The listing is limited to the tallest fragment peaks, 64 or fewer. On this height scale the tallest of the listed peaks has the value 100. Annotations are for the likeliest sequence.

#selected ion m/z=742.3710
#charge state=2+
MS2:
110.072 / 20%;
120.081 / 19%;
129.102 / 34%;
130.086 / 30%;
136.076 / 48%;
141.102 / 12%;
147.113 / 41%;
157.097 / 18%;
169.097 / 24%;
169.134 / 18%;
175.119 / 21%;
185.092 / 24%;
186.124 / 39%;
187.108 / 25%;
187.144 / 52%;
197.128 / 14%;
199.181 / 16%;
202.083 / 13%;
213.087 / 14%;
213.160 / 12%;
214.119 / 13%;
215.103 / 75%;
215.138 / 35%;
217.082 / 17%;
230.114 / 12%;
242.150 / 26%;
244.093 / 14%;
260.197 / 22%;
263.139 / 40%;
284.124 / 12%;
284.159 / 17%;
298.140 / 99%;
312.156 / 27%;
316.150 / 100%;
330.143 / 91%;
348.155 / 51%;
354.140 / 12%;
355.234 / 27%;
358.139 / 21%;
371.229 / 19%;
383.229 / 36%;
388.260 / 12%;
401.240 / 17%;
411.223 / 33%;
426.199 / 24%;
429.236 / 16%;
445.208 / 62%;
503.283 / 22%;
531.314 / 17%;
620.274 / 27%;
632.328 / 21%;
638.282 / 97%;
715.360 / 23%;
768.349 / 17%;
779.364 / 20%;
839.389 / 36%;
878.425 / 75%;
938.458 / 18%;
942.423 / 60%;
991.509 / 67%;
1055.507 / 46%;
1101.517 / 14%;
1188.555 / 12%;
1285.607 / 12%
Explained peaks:
129.102 → y1-H2O
130.086 → y1-NH3
136.076 → imm Y
147.113 → y1
187.108 → a2
215.103 → b2
260.197 → y2
298.140 → b3-H2O
316.150 → b3
371.229 → y3-NH3
388.260 → y3
401.240 → a4
411.223 → b4-H2O
429.236 → b4
503.283 → y4
632.328 → y5
715.360 → y6-CH4SO
779.364 → y6
878.425 → y7-CH4SO
942.423 → y7
991.509 → y8-CH4SO
1055.507 → y8
Sequences that fit: {"VDTIIYM(ox)EDQLK": "confident, 99%"}
Mods: oxidation on M7
Monoisotopic mass: 1482.7276 Da
Precursor mass error: -0.1 ppm
Explained intensity: 45%
Precursor neutral mass: 1482.727 Da

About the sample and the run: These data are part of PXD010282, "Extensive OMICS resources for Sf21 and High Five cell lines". Species in the dataset: Spodoptera frugiperda and Trichoplusia ni. Conditions of this sample: strain: Sf21; material: cells; extract: tryptic peptides, high pH reversed-phase prefractionated; method: MaxQuant Andromeda peak list, HCD FTMS. Proteins were digested with trypsin. Charge deconvolution was applied to those fragments whose charge was readable.